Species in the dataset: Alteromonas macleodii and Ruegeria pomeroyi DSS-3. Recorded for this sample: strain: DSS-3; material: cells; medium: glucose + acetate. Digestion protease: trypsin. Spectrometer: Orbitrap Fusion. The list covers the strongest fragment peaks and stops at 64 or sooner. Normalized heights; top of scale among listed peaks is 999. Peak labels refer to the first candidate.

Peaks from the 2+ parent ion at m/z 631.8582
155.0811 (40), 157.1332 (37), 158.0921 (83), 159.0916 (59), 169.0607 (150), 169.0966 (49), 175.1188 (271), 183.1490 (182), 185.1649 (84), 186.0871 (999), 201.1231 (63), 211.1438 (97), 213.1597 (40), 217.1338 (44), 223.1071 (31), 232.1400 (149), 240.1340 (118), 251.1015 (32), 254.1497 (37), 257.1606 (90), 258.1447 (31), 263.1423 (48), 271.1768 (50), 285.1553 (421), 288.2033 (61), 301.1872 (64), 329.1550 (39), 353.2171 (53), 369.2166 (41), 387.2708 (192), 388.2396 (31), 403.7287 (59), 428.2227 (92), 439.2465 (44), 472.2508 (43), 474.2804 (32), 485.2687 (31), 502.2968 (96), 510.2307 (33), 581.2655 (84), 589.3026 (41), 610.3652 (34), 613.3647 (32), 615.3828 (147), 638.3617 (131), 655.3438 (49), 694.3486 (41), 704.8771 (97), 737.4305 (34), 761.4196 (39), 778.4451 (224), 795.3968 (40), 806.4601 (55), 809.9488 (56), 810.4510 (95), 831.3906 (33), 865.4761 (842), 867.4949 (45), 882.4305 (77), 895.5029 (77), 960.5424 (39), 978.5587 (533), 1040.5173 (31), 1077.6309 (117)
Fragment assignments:
  158.0921 a2
  169.0607 b2-NH3
  175.1188 y1
  185.1649 internal VL-CO
  186.0871 b2
  201.1231 internal LS
  213.1597 internal VL
  223.1071 internal SY-CO
  251.1015 internal SY
  257.1606 a3
  271.1768 y2-NH3
  285.1553 b3
  288.2033 y2
  387.2708 y3
  485.2687 b5
  502.2968 y4
  615.3828 y5
  761.4196 b7
  778.4451 y6
  865.4761 y7
  960.5424 y8-H2O
  978.5587 y8
  1077.6309 y9
Plausible peptides:
1. ANVLSYIDVLR (very strong)
Modifications: none
Theoretical neutral mass: 1261.7030 Da
Bond coverage: 9 of 10
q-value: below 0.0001
From protein: 2,4-dienoyl-CoA reductase (fadH, Q5LMH7)
Position in protein: 479-489
Organism: Ruegeria pomeroyi
Observed mass: 1261.702 Da
Order taken from the database: A1-N2